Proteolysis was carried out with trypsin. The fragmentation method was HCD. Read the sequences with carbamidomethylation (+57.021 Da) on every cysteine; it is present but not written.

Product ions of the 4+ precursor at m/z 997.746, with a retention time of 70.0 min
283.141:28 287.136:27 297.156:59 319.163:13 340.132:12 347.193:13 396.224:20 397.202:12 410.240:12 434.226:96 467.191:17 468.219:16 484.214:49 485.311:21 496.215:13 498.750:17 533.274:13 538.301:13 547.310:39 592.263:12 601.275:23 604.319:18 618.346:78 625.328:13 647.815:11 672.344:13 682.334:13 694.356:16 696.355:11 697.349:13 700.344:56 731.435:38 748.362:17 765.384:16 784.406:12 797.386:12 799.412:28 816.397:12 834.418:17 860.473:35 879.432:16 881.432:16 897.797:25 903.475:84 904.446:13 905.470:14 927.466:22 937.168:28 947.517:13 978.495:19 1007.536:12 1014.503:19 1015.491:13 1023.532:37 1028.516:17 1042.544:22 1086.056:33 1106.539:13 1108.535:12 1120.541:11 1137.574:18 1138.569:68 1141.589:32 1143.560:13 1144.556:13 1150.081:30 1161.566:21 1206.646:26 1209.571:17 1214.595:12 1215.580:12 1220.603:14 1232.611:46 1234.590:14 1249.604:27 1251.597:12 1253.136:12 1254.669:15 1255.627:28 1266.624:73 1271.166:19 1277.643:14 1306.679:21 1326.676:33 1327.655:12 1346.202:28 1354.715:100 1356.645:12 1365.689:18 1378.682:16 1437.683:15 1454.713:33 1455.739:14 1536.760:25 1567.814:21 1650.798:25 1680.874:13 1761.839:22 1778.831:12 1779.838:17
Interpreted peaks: {"347.19": "y3+ +EAK", "434.23": "y4+ +S", "547.31": "y5+ +I", "618.35": "y6+ +A", "731.44": "y7+ +I", "860.47": "y8+ +E", "1023.53": "y9+ +Y", "1138.57": "y10+ +D", "1266.62": "y11+ +Q", "1365.69": "y12+ +V", "1536.76": "y14+ +GN", "1650.80": "y15+ +N", "1378.68": "y26++", "601.28": "b6+", "700.34": "b7+ +V", "799.41": "b8+ +V", "927.47": "b9+ +Q", "1014.50": "b10+ +S", "1161.57": "b11+ +F", "1232.61": "b12+ +A", "1249.60": "y11-NH3+", "1761.84": "y16-NH3+", "682.33": "b7-H2O+", "1143.56": "b11-H2O+", "1144.56": "b11-NH3+", "1214.60": "b12-H2O+", "1215.58": "b12-NH3+", "672.34": "a7+", "283.14": "PAN internal", "287.14": "AASG internal", "396.22": "PIAN internal", "484.21": "PANNS internal"}
Leading candidate: WAASGQVVQSFAPANNSPIANVQNGNVQDYEIAISEAK
Estimated confidence: confident
Mods: none; Formula: C174H267N49O59; Calculated mass: 3986.9399 Da; Matched intensity: 43%; Cleavages seen: 19 of 37; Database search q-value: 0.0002; Precursor neutral mass: 3986.955 Da; Residues the ladder does not order: W1-Q6, P13-Q23, G25-N26, E36-K38